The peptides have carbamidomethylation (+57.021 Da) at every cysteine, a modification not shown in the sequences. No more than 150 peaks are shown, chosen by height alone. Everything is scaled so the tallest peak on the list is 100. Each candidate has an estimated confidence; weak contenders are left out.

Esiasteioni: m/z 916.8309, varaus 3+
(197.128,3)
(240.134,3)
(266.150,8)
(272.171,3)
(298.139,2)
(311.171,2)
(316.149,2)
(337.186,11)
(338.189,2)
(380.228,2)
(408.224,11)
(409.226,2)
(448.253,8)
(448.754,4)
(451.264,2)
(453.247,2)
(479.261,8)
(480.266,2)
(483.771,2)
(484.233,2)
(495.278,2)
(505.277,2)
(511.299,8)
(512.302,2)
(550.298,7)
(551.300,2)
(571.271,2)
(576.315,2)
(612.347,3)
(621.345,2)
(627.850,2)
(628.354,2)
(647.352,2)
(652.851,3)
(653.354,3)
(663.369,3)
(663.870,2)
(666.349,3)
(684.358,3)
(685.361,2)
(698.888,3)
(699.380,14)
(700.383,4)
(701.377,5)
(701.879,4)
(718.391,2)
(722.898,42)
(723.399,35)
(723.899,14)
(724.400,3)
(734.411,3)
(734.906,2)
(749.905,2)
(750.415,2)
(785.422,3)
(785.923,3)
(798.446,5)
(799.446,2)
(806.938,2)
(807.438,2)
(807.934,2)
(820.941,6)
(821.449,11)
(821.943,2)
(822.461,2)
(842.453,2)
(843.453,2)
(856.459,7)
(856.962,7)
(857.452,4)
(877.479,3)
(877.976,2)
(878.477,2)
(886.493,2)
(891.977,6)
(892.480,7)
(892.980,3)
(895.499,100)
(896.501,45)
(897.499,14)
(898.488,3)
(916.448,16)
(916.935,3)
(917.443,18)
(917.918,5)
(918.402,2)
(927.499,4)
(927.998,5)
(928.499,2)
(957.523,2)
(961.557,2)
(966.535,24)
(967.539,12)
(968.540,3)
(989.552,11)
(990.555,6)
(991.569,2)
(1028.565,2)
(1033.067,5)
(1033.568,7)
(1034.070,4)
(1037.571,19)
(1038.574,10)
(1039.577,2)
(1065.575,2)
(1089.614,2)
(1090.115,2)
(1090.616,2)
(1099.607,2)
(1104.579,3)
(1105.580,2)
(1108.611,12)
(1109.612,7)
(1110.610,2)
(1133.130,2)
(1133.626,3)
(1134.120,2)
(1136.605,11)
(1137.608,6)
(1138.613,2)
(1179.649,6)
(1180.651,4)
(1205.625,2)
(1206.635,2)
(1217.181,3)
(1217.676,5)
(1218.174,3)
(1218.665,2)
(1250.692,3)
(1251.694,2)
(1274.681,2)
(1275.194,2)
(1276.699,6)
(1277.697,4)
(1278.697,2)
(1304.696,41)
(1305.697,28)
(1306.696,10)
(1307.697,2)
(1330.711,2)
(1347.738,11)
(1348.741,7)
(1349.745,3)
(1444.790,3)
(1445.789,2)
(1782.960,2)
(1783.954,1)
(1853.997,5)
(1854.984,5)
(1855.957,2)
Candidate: VTDPASIGRPAAPAPPAAAAAPVSTPAAPR
Reliability: high, 99%
Runners-up: nothing close
Elemental formula: C121H198N36O37
Error: -0.4 ppm
Explained intensity: 84%
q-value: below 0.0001
From protein: Uncharacterized protein (Esi_0048_0111, D7G2R0)
Organism: Ectocarpus siliculosus
Measured neutral mass: 2747.471 Da
Order taken from the database: V1-T2, P4-A5, G8-A11, P13-A14, P26-A28, P29-R30
Peaks accounted for:
272.17 y2 +PR
511.30 y5 +PAA
612.35 y6 +T
699.38 y7 +S
798.45 y8 +V
895.50 y9 +P
448.25 y9(2+)
966.54 y10 +A
483.77 y10(2+)
1037.57 y11 +A
1108.61 y12 +A
1179.65 y13 +A
1250.69 y14 +A
1347.74 y15 +P
1444.79 y16 +P
722.90 y16(2+)
806.94 y18(2+) +PA
842.45 y19(2+) +A
1033.07 y23(2+)
1089.61 y24(2+) +I
1133.13 y25(2+) +S
1217.18 y27(2+) +PA
1274.68 y28(2+) +D
316.15 b3 +VTD
571.27 b6 +PAS
684.36 b7 +I
1065.58 b11
1136.61 b12 +A
1304.70 b14 +PA
652.85 b14(2+)
701.38 b15(2+) +P
749.91 b16(2+) +P
785.42 b17(2+) +A
820.94 b18(2+) +A
856.46 b19(2+) +A
1782.96 b20 +A
891.98 b20(2+)
1854.00 b21 +A
927.50 b21(2+)
877.48 y9-H2O
1330.71 y15-NH3
298.14 b3-H2O
666.35 b7-H2O
1276.70 a14
197.13 internal PV
240.13 internal PAA
266.15 internal PAP
311.17 internal AAPA
337.19 internal PAAP
408.22 internal PAAPA
453.25 internal PAAAAA
479.26 internal PPAAAA
505.28 internal PAAPAP
338.19 internal PAAP M+1
409.23 internal PAAPA M+1
448.75 y9(2+) M+1
480.27 internal PPAAAA M+1
512.30 y5 M+1
653.35 b14(2+) M+1
685.36 b7 M+1
700.38 y7 M+1
701.88 b15(2+) M+1
723.40 y16(2+) M+1
723.90 y16(2+) M+2
724.40 y16(2+) M+3
785.92 b17(2+) M+1
799.45 y8 M+1
807.44 y18(2+) M+1
807.93 y18(2+) M+2
821.45 b18(2+) M+1
856.96 b19(2+) M+1
878.48 y9-H2O M+1
892.48 b20(2+) M+1
892.98 b20(2+) M+2
896.50 y9 M+1
897.50 y9 M+2
928.00 b21(2+) M+1
928.50 b21(2+) M+2
967.54 y10 M+1
968.54 y10 M+2
1033.57 y23(2+) M+1
1034.07 y23(2+) M+2
1038.57 y11 M+1
1039.58 y11 M+2
1090.12 y24(2+) M+1
1090.62 y24(2+) M+2
1109.61 y12 M+1
1110.61 y12 M+2
1133.63 y25(2+) M+1
1134.12 y25(2+) M+2
1137.61 b12 M+1
1138.61 b12 M+2
1180.65 y13 M+1
1217.68 y27(2+) M+1
1218.17 y27(2+) M+2
1218.67 y27(2+) M+3
1251.69 y14 M+1
1275.19 y28(2+) M+1
1277.70 a14 M+1
1278.70 a14 M+2
1305.70 b14 M+1
1306.70 b14 M+2
1307.70 b14 M+3
1348.74 y15 M+1
1349.75 y15 M+2
1445.79 y16 M+1
1783.95 b20 M+1

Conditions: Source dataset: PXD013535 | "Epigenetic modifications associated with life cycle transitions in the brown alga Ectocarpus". The biological material was derived from Ectocarpus siliculosus. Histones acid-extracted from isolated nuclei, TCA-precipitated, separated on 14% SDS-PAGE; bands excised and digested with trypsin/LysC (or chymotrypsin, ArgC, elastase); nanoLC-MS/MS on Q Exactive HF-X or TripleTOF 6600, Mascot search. Sample details: strain: Ec32; material: histones from isolated nuclei; extract: acid-extracted histones, SDS-PAGE gel band, protease digest. For digestion, trypsin was used. Instrument: Q Exactive HF-X, HCD.